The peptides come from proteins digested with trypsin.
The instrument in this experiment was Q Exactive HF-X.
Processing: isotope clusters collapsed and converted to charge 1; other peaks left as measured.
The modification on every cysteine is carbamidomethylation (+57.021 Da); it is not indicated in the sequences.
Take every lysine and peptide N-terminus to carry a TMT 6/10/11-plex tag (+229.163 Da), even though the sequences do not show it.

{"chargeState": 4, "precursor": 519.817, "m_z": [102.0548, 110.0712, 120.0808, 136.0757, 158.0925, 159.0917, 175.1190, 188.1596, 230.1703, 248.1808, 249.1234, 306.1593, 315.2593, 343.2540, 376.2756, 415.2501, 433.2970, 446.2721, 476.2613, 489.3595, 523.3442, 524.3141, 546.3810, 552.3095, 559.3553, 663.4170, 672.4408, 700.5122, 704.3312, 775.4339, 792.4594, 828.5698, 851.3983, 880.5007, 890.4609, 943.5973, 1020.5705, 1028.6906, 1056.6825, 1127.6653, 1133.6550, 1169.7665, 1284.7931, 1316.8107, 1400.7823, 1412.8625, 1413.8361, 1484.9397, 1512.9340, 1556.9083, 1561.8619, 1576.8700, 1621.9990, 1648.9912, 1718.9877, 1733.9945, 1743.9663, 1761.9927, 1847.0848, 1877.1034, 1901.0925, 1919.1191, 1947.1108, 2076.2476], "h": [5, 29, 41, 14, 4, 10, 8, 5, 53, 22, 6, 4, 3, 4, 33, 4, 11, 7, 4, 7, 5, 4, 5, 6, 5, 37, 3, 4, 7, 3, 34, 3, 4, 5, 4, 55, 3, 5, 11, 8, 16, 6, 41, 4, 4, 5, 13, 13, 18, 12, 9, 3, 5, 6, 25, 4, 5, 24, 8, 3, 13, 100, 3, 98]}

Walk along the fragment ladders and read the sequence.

The neutral mass is 2075.239 Da for the 4+ precursor at m/z 519.817.

y series, C-terminal end first, starting from the mass of water plus a proton (19.018):
y1 376.2756: +357.2578 = K(+229.16)
y3 663.4170: +287.1414 = a gap that could be M + R, or T + W
y4 792.4594: +129.0424 = E
y6 1020.5705: +228.1111 = a gap that could be D + L/I, or E + V, or M + P
y7 1133.6550: +113.0845 = L/I
y(n) 1733.9945: +600.3395 = a gap that this step does not resolve
Spacing between the final y ion and MH+: 342.25 = L/I with the terminal +229.16

b ladder as read from the N-terminus, with a proton (1.007) as the base:
b1 343.2540: +342.2467 = L/I with the terminal +229.16
b2 700.5122: +357.2582 = K(+229.16)
b3 828.5698: +128.0576 = Q
b4 943.5973: +115.0275 = D
b5 1056.6825: +113.0852 = L/I
b6 1169.7665: +113.0840 = L/I
b7 1284.7931: +115.0266 = D
b8 1413.8361: +129.0430 = E
Step from the final b ion to the whole peptide (MH+ - H2O): 644.40 = a gap that this step does not resolve

Partial sequence: LKQDLLDE[gap 287.1414]K. Read L as L or I.

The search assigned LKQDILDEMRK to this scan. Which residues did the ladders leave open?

MR weighs 287.142, for the gap of 287.1414.
Peptide mass: 2075.238 Da (calculated).

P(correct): 99%
Assignments: {"immonium E": 102.0548, "tag ion": 230.1703, "a1": 315.2593, "b1": 343.2540, "y1": 376.2756, "y3": 663.4170, "b2": 700.5122, "y4-NH3": 775.4339, "y4": 792.4594, "b3": 828.5698, "y5-NH3": 890.4609, "b4": 943.5973, "y6": 1020.5705, "a5": 1028.6906, "b5": 1056.6825, "y7": 1133.6550, "b6": 1169.7665, "b7": 1284.7931, "b8": 1413.8361, "y10": 1733.9945, "prec": 2076.2476}